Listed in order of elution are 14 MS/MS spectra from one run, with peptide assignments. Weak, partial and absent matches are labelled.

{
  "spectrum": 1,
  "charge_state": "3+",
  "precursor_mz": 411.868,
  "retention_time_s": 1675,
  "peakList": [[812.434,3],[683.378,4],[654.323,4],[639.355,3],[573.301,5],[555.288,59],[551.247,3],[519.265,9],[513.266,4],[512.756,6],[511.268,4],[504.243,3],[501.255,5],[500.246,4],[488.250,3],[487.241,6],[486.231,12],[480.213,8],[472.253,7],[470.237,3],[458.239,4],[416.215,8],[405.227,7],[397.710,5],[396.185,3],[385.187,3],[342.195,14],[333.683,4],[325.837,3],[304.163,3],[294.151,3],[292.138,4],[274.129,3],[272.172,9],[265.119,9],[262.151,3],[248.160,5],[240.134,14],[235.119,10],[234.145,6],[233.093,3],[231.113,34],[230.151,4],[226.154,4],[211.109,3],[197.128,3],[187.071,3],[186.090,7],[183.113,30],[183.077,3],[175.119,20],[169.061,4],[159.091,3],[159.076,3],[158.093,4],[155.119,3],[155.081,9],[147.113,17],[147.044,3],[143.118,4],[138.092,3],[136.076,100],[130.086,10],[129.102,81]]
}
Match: HPGINYADAM[Oxidation]K as its M+1 isotope (prob. 90%)
Bond coverage: 8 of 10
Assigned peaks: 147.113 (y(1)), 294.151 (y(2)), 480.213 (y(4)), 551.247 (y(5)), 235.119 (b(2)), 292.138 (b(3)), 405.227 (b(4)), 519.265 (b(5)), 129.102 (y(1)-H2O), 130.086 (y(1)-NH3), 230.151 (y(2)-CH4SO), 416.215 (y(4)-CH4SO), 274.129 (b(3)-H2O), 501.255 (b(5)-H2O), 136.076 (Y immonium)

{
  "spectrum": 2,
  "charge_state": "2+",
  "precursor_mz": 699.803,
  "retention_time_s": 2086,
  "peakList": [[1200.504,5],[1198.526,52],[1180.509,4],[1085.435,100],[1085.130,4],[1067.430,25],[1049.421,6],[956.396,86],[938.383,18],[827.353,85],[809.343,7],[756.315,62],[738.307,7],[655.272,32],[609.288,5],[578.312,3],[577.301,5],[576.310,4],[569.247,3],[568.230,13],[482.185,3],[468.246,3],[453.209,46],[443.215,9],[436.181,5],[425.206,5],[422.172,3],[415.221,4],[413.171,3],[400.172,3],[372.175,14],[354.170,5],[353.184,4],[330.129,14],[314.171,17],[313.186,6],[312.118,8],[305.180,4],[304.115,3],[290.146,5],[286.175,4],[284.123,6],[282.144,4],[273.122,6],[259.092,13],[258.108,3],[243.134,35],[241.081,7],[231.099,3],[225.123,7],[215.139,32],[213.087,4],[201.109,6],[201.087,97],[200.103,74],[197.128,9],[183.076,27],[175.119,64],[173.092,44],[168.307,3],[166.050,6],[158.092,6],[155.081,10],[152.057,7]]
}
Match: AQ[Deamidated]IEEATSDYDR (prob. 95%)
Bond coverage: 10 of 11
Assigned peaks: 175.119 (y(1)), 290.146 (y(2)), 453.209 (y(3)), 568.230 (y(4)), 655.272 (y(5)), 756.315 (y(6)), 827.353 (y(7)), 956.396 (y(8)), 1085.435 (y(9)), 1198.526 (y(10)), 201.087 (b(2)), 314.171 (b(3)), 443.215 (b(4)), 158.092 (y(1)-NH3), 273.122 (y(2)-NH3), 436.181 (y(3)-NH3), 738.307 (y(6)-H2O), 809.343 (y(7)-H2O), 938.383 (y(8)-H2O), 1067.430 (y(9)-H2O), 1180.509 (y(10)-H2O), 183.076 (b(2)-H2O), 425.206 (b(4)-H2O), 173.092 (a(2)), 286.175 (a(3)), 415.221 (a(4)), 215.139 (int(Q[Deamidated]I-CO)), 231.099 (int(EE-CO)), 241.081 (int(EE-H2O)), 243.134 (int(Q[Deamidated]I)), 259.092 (int(EE)), 304.115 (int(TSD)), 312.118 (int(EEA-H2O)), 330.129 (int(EEA)), 372.175 (int(Q[Deamidated]IE))

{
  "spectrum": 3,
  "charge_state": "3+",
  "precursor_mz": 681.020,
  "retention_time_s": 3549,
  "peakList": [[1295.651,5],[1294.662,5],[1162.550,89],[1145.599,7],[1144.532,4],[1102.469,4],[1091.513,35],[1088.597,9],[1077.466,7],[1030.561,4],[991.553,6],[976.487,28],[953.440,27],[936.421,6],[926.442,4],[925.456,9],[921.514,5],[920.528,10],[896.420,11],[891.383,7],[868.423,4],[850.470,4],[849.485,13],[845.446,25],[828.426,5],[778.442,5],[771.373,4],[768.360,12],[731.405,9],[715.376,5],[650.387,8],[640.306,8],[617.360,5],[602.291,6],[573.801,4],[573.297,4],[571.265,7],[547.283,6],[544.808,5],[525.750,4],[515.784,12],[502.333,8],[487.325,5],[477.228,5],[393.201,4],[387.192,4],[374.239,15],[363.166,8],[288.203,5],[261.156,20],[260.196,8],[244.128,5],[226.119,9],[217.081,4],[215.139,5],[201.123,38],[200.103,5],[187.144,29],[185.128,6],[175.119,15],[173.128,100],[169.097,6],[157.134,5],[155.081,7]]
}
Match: TIGRD[Dehydrated]DQQGPAAAQYIINK (prob. 40%); else TIGRDD[Dehydrated]QQGPAAAQYIINK (prob. 40%); else T[Dehydrated]IGRDDQQGPAAAQYIINK (prob. 5%)
Assigned peaks, assuming the first: 261.156 (y(2)), 374.239 (y(3)), 487.325 (y(4)), 650.387 (y(5)), 778.442 (y(6)), 849.485 (y(7)), 920.528 (y(8)), 991.553 (y(9)), 1088.597 (y(10)), 544.808 (y(10)++), 215.139 (b(2)), 640.306 (b(6)), 768.360 (b(7)), 896.420 (b(8)), 953.440 (b(9)), 477.228 (b(9)++), 525.750 (b(10)++), 244.128 (y(2)-NH3), 936.421 (b(9)-NH3), 187.144 (a(2)), 868.423 (a(8)), 226.119 (int(GPA)), 363.166 (int(AQY)), 602.291 (int(PAAAQY))

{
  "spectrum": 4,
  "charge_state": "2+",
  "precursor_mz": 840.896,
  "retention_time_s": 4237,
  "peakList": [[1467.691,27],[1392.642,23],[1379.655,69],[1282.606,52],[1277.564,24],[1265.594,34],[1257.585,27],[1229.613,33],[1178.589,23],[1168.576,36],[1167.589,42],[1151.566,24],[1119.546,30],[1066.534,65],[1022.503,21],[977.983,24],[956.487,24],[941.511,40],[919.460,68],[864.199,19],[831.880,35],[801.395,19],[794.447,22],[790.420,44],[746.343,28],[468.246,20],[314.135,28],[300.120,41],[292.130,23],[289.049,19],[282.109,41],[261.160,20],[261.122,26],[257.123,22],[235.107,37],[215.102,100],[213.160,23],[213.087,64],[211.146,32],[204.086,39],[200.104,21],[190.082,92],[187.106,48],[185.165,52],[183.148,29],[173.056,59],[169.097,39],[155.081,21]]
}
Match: VDSPDTFERPIYAGN (prob. 98%)
Bond coverage: 9 of 14; Termini: one end was not made by the enzyme
Assigned peaks: 190.082 (y(2)), 261.122 (y(3)), 790.420 (y(7)), 919.460 (y(8)), 1066.534 (y(9)), 1167.589 (y(10)), 1282.606 (y(11)), 1379.655 (y(12)), 215.102 (b(2)), 173.056 (y(2)-NH3), 1265.594 (y(11)-NH3), 187.106 (a(2)), 831.880 (parent-H2O++), 213.087 (int(PD)), 235.107 (int(YA)), 282.109 (int(DSP-H2O)), 292.130 (int(YAG)), 300.120 (int(DSP)), 314.135 (int(PDT)), 746.343 (int(PDTFER))

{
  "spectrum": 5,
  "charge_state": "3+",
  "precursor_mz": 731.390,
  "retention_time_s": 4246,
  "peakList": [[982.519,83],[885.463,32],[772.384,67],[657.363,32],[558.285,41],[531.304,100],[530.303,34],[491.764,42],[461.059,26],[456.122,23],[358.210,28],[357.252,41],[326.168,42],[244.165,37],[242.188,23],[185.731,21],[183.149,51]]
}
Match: LKPGVGTN[Deamidated]GVNATPLDVAENPK (prob. 70%); else LKPGVGTNGVN[Deamidated]ATPLDVAENPK (prob. 20%)
Assigned peaks, assuming the first: 244.165 (y(2)), 358.210 (y(3)), 558.285 (y(5)), 657.363 (y(6)), 772.384 (y(7)), 885.463 (y(8)), 982.519 (y(9)), 491.764 (y(9)++), 242.188 (b(2))

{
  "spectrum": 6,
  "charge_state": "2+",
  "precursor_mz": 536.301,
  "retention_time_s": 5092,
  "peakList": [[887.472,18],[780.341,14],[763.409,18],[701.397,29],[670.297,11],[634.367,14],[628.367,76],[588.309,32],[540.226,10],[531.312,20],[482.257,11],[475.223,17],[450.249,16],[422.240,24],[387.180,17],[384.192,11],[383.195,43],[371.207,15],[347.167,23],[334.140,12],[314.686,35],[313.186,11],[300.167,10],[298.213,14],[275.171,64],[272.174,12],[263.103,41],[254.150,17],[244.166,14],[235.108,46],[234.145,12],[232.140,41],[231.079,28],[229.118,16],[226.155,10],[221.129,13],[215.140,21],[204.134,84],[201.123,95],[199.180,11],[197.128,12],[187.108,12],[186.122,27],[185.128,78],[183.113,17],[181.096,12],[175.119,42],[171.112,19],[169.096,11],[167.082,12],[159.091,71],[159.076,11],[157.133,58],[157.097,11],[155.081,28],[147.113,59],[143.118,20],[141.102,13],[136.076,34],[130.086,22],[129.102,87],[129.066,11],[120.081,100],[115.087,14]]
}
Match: IAWLIQN[Deamidated]GR (prob. 99%)
Bond coverage: 7 of 8
Assigned peaks: 175.119 (y(1)), 232.140 (y(2)), 347.167 (y(3)), 475.223 (y(4)), 588.309 (y(5)), 701.397 (y(6)), 887.472 (y(7)), 185.128 (b(2)), 371.207 (b(3)), 157.133 (a(2)), 159.091 (W immonium)

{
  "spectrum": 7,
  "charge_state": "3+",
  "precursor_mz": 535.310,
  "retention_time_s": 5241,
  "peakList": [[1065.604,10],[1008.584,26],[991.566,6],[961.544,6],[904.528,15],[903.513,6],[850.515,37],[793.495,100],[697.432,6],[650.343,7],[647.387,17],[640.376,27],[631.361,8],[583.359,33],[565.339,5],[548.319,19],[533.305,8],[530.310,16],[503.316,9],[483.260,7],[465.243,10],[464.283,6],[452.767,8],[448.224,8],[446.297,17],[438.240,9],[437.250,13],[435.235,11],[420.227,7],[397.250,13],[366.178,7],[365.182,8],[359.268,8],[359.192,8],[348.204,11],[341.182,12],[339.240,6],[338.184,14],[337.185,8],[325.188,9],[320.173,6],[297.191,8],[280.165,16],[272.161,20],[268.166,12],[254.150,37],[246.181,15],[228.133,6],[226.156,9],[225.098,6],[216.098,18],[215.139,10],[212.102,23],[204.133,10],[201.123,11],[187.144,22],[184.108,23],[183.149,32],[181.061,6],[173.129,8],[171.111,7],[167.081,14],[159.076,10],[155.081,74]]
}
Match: unknown

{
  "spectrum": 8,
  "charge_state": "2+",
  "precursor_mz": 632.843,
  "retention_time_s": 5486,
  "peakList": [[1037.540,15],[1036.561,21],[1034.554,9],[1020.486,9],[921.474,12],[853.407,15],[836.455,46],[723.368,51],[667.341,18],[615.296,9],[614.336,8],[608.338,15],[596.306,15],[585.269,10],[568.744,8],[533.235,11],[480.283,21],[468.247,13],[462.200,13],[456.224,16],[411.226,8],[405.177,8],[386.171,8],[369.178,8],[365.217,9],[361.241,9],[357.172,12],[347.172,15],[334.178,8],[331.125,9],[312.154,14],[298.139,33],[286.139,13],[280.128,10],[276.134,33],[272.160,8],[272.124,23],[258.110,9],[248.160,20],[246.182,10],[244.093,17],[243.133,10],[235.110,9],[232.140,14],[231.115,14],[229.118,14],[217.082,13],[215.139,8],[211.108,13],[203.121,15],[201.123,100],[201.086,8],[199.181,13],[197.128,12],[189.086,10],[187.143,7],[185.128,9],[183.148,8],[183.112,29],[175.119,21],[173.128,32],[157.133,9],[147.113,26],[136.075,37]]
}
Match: EVSLLN[Deamidated]QSFVK (prob. 98%)
Bond coverage: 7 of 10
Assigned peaks: 147.113 (y(1)), 246.182 (y(2)), 480.283 (y(4)), 608.338 (y(5)), 723.368 (y(6)), 836.455 (y(7)), 1036.561 (y(9)), 229.118 (b(2)), 211.108 (b(2)-H2O), 298.139 (b(3)-H2O), 411.226 (b(4)-H2O), 201.123 (a(2)), 331.125 (int(N[Deamidated]QS)), 334.178 (int(SFV))

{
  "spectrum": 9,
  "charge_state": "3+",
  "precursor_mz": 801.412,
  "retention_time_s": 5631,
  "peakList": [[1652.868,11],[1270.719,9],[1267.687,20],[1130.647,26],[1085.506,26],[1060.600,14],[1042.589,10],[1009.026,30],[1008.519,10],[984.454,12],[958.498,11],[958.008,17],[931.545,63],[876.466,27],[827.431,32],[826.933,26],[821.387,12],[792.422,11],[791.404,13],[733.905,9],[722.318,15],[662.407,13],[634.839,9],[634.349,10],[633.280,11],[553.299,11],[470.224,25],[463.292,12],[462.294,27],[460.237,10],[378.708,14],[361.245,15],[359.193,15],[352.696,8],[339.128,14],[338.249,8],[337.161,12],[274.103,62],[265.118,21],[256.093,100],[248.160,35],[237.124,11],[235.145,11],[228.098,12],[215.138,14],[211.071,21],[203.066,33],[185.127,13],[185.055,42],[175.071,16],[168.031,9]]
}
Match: N[Deamidated]SALTYVADAQHAQPTATVTLTK (prob. 90%)
Bond coverage: 15 of 22
Assigned peaks: 248.160 (y(2)), 361.245 (y(3)), 462.294 (y(4)), 662.407 (y(6)), 931.545 (y(9)), 1130.647 (y(11)), 1267.687 (y(12)), 634.349 (y(12)++), 733.905 (y(14)++), 791.404 (y(15)++), 1652.868 (y(16)), 826.933 (y(16)++), 876.466 (y(17)++), 958.008 (y(18)++), 1008.519 (y(19)++), 203.066 (b(2)), 274.103 (b(3)), 1042.589 (y(10)-NH3), 185.055 (b(2)-H2O), 256.093 (b(3)-H2O), 470.224 (b(5)-H2O), 633.280 (b(6)-H2O), 175.071 (a(2)), 185.127 (int(AL)), 215.138 (int(LT)), 237.124 (int(TY-CO)), 265.118 (int(TY)), 337.161 (int(AQH)), 827.431 (y(16)++ isotope)

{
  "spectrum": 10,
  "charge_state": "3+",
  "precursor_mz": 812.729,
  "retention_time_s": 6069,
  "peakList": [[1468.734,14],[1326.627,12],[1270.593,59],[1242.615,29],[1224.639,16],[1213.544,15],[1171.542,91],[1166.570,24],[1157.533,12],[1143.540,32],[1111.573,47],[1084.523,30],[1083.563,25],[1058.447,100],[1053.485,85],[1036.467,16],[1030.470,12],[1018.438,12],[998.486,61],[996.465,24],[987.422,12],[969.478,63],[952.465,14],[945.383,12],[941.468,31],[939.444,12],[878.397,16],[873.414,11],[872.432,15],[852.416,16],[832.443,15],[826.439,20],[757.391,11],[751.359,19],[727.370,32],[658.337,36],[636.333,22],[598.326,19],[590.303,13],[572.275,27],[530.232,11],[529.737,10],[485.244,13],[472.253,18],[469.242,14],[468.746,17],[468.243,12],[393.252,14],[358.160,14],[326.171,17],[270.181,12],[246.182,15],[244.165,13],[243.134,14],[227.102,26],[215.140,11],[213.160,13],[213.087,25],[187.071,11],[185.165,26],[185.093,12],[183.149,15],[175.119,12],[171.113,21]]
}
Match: LN[Ammonia-loss]GDFADRDAIVLGGSTDNEFVK (prob. 65%)
Assigned peaks: 246.182 (y(2)), 393.252 (y(3)), 636.333 (y(5)), 751.359 (y(6)), 852.416 (y(7)), 939.444 (y(8)), 996.465 (y(9)), 1053.485 (y(10)), 1166.570 (y(11)), 530.232 (b(5)), 987.422 (b(9)), 1058.447 (b(10)), 529.737 (b(10)++), 1171.542 (b(11)), 1270.593 (b(12)), 1036.467 (y(10)-NH3), 1143.540 (a(11)), 1242.615 (a(12)), 270.181 (int(VLG))

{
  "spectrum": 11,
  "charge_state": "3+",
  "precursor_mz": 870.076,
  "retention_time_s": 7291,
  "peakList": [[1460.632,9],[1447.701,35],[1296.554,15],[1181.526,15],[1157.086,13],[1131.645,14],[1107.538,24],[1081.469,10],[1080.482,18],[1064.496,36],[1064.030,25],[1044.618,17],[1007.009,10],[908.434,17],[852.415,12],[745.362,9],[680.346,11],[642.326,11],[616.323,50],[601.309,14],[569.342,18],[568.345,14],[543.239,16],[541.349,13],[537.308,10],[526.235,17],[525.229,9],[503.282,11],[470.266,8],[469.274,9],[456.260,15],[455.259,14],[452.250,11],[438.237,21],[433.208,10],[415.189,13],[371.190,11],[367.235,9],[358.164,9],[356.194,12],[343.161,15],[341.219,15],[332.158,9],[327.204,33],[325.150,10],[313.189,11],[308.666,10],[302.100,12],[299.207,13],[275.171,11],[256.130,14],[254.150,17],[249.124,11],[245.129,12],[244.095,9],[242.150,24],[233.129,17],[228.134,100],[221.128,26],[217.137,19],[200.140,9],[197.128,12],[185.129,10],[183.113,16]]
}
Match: TFPYATPVGLTYDTGDYEPC[Carbamidomethyl]LAR as its M+1 isotope (prob. 90%)
Bond coverage: 7 of 22
Assigned peaks: 616.323 (y(5)), 308.666 (y(5)++), 745.362 (y(6)), 908.434 (y(7)), 1080.482 (y(9)), 1181.526 (y(10)), 1296.554 (y(11)), 249.124 (b(2)), 221.128 (a(2))

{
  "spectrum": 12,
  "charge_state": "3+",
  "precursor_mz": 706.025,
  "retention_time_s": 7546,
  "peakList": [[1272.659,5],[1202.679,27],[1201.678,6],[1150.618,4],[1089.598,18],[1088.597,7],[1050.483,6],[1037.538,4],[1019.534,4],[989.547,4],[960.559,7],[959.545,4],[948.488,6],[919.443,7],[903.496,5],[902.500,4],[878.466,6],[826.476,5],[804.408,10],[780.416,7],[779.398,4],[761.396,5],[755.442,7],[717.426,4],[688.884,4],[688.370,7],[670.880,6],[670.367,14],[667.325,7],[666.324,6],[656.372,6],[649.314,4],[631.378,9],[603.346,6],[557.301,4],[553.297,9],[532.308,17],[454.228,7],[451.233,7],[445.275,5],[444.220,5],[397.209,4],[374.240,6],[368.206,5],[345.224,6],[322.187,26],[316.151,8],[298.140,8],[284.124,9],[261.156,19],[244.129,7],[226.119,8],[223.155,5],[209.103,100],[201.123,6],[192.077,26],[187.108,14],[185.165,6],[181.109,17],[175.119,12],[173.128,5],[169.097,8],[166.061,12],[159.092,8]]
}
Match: PADVAVLSALEMDGSTVDAVR (prob. 90%)
Bond coverage: 8 of 20; Termini: one end was not made by the enzyme
Assigned peaks: 175.119 (y(1)), 345.224 (y(3)), 919.443 (y(9)), 1050.483 (y(10)), 169.097 (b(2)), 284.124 (b(3)), 454.228 (b(5)), 553.297 (b(6))

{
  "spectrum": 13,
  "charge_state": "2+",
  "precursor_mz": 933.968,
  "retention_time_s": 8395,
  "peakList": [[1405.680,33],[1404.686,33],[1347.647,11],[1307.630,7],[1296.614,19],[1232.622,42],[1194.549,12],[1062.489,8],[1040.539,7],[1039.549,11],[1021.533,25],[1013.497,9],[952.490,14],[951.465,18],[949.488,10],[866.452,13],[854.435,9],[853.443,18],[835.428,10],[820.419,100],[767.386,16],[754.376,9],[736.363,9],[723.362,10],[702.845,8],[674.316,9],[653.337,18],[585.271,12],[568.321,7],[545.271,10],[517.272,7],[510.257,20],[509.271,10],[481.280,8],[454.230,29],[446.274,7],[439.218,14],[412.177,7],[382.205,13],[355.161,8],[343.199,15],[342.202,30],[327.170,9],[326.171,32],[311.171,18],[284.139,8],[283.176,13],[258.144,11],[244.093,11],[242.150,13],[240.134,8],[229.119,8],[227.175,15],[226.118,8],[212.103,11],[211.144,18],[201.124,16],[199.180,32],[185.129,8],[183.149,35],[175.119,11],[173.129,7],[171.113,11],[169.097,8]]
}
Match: LIDIDPWM[Oxidation]VNPYFAR as its M+1 isotope (prob. 95%)
Bond coverage: 8 of 14
Assigned peaks: 175.119 (y(1)), 653.337 (y(5)), 767.386 (y(6)), 866.452 (y(7)), 1013.497 (y(8)), 1296.614 (y(10)), 227.175 (b(2)), 342.202 (b(3)), 853.443 (b(7)), 949.488 (y(8)-CH4SO), 1232.622 (y(10)-CH4SO), 1347.647 (y(11)-CH4SO), 835.428 (b(7)-H2O), 199.180 (a(2))

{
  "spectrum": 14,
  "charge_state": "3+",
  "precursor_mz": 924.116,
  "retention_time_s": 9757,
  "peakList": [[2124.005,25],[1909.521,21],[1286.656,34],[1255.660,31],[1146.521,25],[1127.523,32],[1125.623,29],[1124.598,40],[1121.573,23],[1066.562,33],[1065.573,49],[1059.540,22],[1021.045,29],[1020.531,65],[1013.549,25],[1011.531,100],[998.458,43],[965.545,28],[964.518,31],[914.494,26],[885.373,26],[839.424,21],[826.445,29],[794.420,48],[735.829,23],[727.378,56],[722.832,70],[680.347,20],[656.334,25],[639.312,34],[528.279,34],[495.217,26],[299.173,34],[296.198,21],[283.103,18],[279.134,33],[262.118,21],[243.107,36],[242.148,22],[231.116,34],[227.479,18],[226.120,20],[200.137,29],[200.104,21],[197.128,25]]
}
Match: SPYFFN[Deamidated]AGLFNQGAMLGQVAQFYAK (prob. 90%)
Bond coverage: 10 of 24
Assigned peaks: 528.279 (y(4)), 656.334 (y(5)), 727.378 (y(6)), 826.445 (y(7)), 1011.531 (y(9)), 1124.598 (y(10)), 1255.660 (y(11)), 495.217 (b(4)), 885.373 (b(8)), 998.458 (b(9)), 200.137 (y(2)-H2O), 639.312 (y(5)-NH3), 1127.523 (b(10)-H2O), 242.148 (int(AGL))

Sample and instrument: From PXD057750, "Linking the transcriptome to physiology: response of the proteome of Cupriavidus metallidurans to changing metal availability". This one is from Cupriavidus metallidurans CH34. Ultrasonication, ultracentrifugation into soluble and membrane fractions, SP3 digestion with trypsin/Lys-C, C18 cleanup; 180 min nanoLC gradient, Orbitrap Exploris 480 with FAIMS, label-free. Sample conditions: medium: Tris-buffered mineral salt medium with sodium gluconate. Protein cleavage by trypsin. MS instrument: Orbitrap Exploris 480 | fragmentation: HCD.